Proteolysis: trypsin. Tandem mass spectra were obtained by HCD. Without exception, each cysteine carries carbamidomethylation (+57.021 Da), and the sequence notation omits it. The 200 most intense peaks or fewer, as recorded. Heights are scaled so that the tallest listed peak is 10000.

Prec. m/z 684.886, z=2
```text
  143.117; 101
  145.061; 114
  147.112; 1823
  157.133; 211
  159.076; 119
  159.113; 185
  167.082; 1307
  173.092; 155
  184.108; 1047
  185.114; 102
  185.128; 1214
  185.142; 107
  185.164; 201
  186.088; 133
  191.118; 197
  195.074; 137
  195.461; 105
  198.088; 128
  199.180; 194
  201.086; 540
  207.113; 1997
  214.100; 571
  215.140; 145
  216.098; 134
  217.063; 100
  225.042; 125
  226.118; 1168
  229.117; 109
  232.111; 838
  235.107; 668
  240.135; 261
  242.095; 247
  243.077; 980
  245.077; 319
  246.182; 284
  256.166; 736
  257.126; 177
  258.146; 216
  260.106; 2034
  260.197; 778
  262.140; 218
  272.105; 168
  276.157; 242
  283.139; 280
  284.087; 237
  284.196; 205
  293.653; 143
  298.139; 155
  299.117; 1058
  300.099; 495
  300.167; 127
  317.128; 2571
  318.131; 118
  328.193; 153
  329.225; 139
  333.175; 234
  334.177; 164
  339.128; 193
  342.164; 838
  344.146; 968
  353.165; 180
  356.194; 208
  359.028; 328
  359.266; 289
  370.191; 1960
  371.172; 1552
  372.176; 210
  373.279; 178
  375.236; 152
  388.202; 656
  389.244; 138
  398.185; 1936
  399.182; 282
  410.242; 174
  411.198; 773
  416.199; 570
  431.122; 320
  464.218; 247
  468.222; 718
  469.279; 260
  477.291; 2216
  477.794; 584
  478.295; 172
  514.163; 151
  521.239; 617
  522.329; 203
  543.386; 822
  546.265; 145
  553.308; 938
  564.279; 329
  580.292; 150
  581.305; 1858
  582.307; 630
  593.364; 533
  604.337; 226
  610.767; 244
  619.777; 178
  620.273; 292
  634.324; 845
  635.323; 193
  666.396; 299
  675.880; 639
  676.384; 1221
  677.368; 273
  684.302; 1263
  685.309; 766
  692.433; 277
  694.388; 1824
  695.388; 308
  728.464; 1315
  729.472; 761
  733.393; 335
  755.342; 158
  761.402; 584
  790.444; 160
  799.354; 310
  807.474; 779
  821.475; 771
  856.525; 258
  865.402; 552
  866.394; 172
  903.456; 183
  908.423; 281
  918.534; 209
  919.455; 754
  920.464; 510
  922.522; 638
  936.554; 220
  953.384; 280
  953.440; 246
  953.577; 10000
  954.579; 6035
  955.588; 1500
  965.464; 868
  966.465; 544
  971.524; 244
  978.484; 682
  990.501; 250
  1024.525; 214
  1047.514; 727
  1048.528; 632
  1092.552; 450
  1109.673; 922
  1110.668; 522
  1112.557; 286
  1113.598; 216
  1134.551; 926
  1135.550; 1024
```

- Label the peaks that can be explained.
  - y1 +K, 147.112
- y2 +I, 260.197
- y3 +I, 373.279
- y5 +GI, 543.386
- y7 +GQ, 728.464
- y8 +Q, 856.525
- y9 +P, 953.577
- y9^2+, 477.291
- y11 +GV, 1109.673
- b2 +QM, 260.106
- b3 +G, 317.128
- b4 +V, 416.199
- y9-17, 936.554
- b2-18, 242.095
- b2-17, 243.077
- b3-18, 299.117
- b3-17, 300.099
- b4-18, 398.185
- b9-18, 865.402
- b10-18, 978.484
- b11-17, 1092.552
- a2, 232.111
- a4, 388.202
- p-18^2+, 675.880
- int(QG), 186.088
- int(PQ), 226.118
- int(PQG), 283.139
- int(GII), 284.196
- int(GQGI), 356.194
- int(PQGQ), 411.198
- int(PQGQG), 468.222
- int(PQGQGI), 581.305
- b3 isotope, 318.131
- y9^2+ isotope, 477.794
- y9^2+ 2nd isotope, 478.295
- int(PQGQGI) isotope, 582.307
- y7 isotope, 729.472
- y9 isotope, 954.579
- y9 2nd isotope, 955.588
- y11 isotope, 1110.668

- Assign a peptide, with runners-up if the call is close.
  QMGVPQGQGIIIK [0.99]
Likely also present: EGDM(+15.99)TEVAYIVK [z=2] - y2 246.182, y3 359.266, y4 522.329, y5 593.364, y6 692.433, y7 821.475, y8 922.522